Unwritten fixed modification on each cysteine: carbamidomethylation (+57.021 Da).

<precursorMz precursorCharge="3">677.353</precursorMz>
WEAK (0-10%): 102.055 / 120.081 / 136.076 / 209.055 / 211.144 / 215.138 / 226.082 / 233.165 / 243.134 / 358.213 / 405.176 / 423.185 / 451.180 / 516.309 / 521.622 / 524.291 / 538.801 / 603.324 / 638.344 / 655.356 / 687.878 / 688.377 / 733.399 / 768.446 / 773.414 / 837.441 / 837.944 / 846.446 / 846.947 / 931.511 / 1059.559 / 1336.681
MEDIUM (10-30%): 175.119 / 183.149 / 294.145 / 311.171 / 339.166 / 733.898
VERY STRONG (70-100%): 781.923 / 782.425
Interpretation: (-17.03)-QNLEPLFEQYINNLRR 90%
PTMs: cyclisation to pyroglutamate on the N-terminus | Calculated monoisotopic mass: 2029.0381 Da | Share of listed intensity explained: 89% | Backbone bonds with an ion: 7 of 15 | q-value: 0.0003
Fragment matches:
782.43: y12++ M+1
781.92: y12++
339.17: b3
311.17: a3
183.15: int PL-CO
175.12: y1
733.90: y11++ M+1
211.14: int PL
538.80: y8++
773.41: y12-NH3++
846.95: y13++ M+1
837.94: y13-H2O++ M+1
243.13: int LE
733.40: y11++
603.32: y9++
226.08: b2
837.44: y13-H2O++
846.45: y13++
120.08: imm(F)
102.06: imm(E)
931.51: y7-NH3
451.18: b4-NH3
768.45: y6-NH3
358.21: int PLF
215.14: int LE-CO
209.06: b2-NH3
405.18: int FEQ
136.08: imm(Y)

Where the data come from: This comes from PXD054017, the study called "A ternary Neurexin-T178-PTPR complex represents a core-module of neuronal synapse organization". Species listed for the study: Mus musculus and Rattus norvegicus. Digestion enzyme: trypsin.